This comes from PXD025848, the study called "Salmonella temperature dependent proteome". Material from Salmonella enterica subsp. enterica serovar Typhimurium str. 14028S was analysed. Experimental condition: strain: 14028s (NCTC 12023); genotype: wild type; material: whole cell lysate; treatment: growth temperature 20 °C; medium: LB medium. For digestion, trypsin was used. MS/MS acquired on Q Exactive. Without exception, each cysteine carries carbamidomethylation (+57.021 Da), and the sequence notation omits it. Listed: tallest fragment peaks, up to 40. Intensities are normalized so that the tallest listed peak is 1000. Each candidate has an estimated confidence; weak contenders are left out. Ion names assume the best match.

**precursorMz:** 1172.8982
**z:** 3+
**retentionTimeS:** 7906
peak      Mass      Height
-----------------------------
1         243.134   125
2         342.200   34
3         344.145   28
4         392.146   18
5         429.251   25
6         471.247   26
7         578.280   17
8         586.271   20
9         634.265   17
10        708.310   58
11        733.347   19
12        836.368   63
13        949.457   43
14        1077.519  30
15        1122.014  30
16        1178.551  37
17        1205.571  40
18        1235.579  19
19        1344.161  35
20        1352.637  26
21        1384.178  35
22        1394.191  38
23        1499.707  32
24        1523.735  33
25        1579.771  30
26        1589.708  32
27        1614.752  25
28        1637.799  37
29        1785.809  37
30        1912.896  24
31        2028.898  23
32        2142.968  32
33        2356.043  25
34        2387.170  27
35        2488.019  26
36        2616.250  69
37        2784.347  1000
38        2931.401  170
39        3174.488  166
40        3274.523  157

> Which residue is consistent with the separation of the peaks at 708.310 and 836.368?
The gap comes to 128.058. The residue that fits is glutamine (Q), residue mass 128.059.

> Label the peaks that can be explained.
y6 708.310
y7 836.368
y8 949.457
y9 1077.519
y10 1205.571
y11 1352.637
y12 1499.707
y13 1614.752
y15 1785.809
y17 2028.898
y19++ 1122.014
y20++ 1178.551
y22 2616.250
y23++ 1344.161
y24 2784.347
y25 2931.401
y26++ 1523.735
y28 3274.523
y28++ 1637.799
b2 243.134
b3 342.200
b4 471.247
b5 586.271
b6 733.347
y24-NH3++ 1384.178
int(VED) 344.145
int(EDF) 392.146
int(PAFI) 429.251

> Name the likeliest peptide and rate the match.
IEVEDFPAFILVDDKGNDFFQQIQSSQCAR
Probability: 99%

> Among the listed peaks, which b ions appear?
b2, b3, b4, b5 and b6.

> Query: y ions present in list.
y6, y7, y8, y9, y10, y11, y12, y13, y15, y17, y19, y20, y22, y23, y24, y25, y26 and y28.

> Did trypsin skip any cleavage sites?
1, namely after K15.